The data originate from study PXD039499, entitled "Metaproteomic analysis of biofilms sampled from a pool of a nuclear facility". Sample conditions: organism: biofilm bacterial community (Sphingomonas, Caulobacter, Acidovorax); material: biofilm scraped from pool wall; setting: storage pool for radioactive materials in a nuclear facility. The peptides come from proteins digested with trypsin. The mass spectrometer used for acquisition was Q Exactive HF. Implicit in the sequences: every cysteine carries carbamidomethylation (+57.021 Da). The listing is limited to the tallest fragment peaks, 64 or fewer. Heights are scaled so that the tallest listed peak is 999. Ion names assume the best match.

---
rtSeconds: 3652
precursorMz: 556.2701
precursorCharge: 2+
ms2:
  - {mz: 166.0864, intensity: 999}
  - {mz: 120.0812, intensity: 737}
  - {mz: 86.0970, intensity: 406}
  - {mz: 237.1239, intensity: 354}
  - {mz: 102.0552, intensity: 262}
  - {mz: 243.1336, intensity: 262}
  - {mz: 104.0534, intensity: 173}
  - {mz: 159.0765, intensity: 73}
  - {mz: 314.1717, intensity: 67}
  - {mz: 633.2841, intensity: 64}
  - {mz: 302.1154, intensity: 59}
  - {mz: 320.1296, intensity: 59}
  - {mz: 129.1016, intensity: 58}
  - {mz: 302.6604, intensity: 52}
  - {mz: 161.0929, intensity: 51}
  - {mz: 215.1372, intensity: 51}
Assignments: 166.0864: y1 | 237.1239: y2 | 320.1296: b3 | 633.2841: b6 | 302.1154: b3-18 | 161.0929: a2 | 215.1372: int LE-28 | 243.1336: int LE | 314.1717: int ALE | 86.0970: imm(L/I) | 102.0552: imm(E) | 104.0534: imm(M) | 120.0812: imm(F)
Potential peptides:
- STMALELEAF (confidence 90%)
Mods: none
Chemical formula: C49H78N10O17S
Monoisotopic mass: 1110.5267 Da
Share of listed intensity explained: 95%
Cleavages seen: 4 of 9
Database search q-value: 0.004